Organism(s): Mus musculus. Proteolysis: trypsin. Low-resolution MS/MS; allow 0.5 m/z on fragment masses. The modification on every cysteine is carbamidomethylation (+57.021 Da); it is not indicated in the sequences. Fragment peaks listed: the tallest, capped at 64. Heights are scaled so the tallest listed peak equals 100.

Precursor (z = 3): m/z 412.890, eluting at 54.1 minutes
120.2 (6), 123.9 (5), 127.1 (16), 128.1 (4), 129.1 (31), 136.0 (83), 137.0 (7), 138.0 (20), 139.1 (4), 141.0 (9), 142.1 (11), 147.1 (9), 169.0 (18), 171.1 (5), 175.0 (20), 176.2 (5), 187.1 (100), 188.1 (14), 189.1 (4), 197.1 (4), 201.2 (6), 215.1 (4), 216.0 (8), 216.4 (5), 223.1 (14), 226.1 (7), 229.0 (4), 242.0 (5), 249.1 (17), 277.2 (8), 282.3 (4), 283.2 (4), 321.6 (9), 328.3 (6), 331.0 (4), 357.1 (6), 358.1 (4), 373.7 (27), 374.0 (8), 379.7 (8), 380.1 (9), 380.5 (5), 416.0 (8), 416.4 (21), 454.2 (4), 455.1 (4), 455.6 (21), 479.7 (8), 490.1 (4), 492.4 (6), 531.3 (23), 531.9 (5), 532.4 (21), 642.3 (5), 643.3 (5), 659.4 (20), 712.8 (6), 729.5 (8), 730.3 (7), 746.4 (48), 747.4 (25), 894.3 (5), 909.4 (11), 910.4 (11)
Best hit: DVIYSKDLQR, probability 99%
Modifications: none
Elemental formula: C54H89N15O18
Cleavages seen: 7 of 9
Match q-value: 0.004
Protein: Vitamin K-dependent protein S (Pros1, Q08761)
Location: 592-601
Stretches of unproven order: D1-V2, L8-Q9
What each peak is:
Y immonium: 136.0
y1: 175.0
a2: 187.1
b2-H2O: 197.1
b2: 215.1
b3: 328.3
y6^2: 373.7
y3: 416.4
y7^2: 455.6
y4: 531.3
b9^2: 531.9
y5-NH3: 642.3
y5: 659.4
y6: 746.4
y6 iso1: 747.4
y7: 909.4